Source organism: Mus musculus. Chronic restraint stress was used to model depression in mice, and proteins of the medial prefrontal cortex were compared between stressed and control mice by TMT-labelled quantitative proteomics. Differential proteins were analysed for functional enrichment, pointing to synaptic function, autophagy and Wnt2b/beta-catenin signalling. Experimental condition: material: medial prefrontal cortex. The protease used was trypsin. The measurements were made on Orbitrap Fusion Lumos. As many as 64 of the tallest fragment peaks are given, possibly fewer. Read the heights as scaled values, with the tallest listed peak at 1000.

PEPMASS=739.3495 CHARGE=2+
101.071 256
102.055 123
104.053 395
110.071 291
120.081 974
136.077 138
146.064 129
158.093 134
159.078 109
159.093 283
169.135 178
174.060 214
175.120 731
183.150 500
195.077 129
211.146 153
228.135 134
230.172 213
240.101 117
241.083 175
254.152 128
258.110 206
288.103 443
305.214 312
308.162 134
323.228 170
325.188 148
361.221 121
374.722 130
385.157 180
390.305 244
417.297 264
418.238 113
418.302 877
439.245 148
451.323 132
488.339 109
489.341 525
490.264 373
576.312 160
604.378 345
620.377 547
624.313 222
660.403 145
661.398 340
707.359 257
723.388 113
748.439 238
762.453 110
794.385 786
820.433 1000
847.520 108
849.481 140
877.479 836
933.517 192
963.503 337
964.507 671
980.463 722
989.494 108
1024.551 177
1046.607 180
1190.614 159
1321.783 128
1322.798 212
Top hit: [Acetyl]-MNPLWSMSAGSVR
Conf.: highly likely
Close rivals: none
Mods: acetylation on the N-terminus
Molecular formula: C63H100N18O19S2
Monoisotopic mass: 1476.6854 Da
Precursor error: -0.6 ppm
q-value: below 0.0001
Observed mass: 1476.684 Da
Order taken from the database: S8-A9, S11-V12
Assigned peaks:
  175.120 y1+
  361.221 y3+
  418.238 y4+
  576.312 y6+
  707.359 y7+
  794.385 y8+
  980.463 y9+
  1190.614 y11+
  174.060 b1+
  288.103 b2+
  385.157 b3+
  158.093 y1-NH3+
  146.064 a1+
  325.188 internal NPL
  104.053 Imm-M
  159.093 Imm-W
Likely also present: [TMTpro]-LAMQEFM[Oxidation]ILPVGASSFR, 3+, precursor 739.74. Ions: b2+ 489.341, b3+ 620.377, y6+ 624.313, b4+ 748.439, y8+ 820.433, b5+ 877.479, y9+ 933.517, b6+ 1024.551, y10+ 1046.607